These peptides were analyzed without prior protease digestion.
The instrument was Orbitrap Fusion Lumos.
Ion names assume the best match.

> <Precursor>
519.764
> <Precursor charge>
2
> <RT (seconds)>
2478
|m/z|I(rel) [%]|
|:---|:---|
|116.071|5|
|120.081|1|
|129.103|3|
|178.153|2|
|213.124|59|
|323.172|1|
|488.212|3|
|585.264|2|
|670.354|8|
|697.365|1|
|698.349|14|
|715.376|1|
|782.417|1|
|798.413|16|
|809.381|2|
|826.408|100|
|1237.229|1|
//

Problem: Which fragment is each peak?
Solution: 116.071 -> y(1), 213.124 -> y(2), 323.172 -> y(3)-H2O, 488.212 -> b(4), 585.264 -> b(5), 670.354 -> a(6), 698.349 -> b(6), 798.413 -> a(7), 809.381 -> b(7)-NH3, 826.408 -> b(7)

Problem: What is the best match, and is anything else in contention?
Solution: SERDPIQPP (confident, 99%)

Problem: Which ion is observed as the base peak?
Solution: The peak at m/z 826.408 belongs to b(7), i.e. the first 7 residues (SERDPIQ), charge 1+.

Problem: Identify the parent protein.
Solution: Ubiquitin carboxyl-terminal hydrolase 19 (USP19, O94966), residues 903 to 911.